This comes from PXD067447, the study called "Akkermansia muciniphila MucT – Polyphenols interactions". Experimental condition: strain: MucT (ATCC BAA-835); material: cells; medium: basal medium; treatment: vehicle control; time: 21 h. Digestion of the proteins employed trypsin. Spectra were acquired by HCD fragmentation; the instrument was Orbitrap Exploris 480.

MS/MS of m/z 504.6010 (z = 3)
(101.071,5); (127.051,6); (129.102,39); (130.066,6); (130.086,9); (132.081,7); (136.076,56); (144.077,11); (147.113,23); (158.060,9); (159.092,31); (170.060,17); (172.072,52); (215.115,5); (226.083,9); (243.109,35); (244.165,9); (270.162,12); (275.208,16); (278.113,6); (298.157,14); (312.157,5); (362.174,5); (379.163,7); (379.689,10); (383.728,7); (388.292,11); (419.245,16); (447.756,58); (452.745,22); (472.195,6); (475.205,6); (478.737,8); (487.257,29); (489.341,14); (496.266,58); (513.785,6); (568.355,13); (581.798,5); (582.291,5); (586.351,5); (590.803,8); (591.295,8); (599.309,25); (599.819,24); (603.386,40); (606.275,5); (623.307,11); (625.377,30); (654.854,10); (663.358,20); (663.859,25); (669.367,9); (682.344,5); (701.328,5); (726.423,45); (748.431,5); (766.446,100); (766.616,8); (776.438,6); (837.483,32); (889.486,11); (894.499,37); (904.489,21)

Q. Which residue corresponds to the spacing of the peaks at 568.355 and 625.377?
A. Gap: 57.022 | Match: glycine (G) | Residue mass: 57.021

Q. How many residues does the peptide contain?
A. It contains 13 residues.

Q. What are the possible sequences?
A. WKGNHYTGPARPK (confidence 99%)

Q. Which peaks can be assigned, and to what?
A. 147.113 y1, 244.165 y2, 568.355 y5, 625.377 y6, 726.423 y7, 889.486 y8, 599.309 y11(2+), 663.358 y12(2+), 623.307 b5, 312.157 b5(2+), 129.102 y1-H2O, 130.086 y1-NH3, 590.803 y11-NH3(2+), 298.157 b2-NH3, 606.275 b5-NH3, 472.195 int(GNHY), 136.076 Imm-Y, 159.092 Imm-W, 663.859 y12(2+) 13C
Apparently also in the isolation window: NGAYNTLKK/2 at m/z 504.78, with 172.072 b2, 243.109 b3, 275.208 y2, 388.292 y3, 489.341 y4, 603.386 y5, 766.446 y6, 837.483 y7, 894.499 y8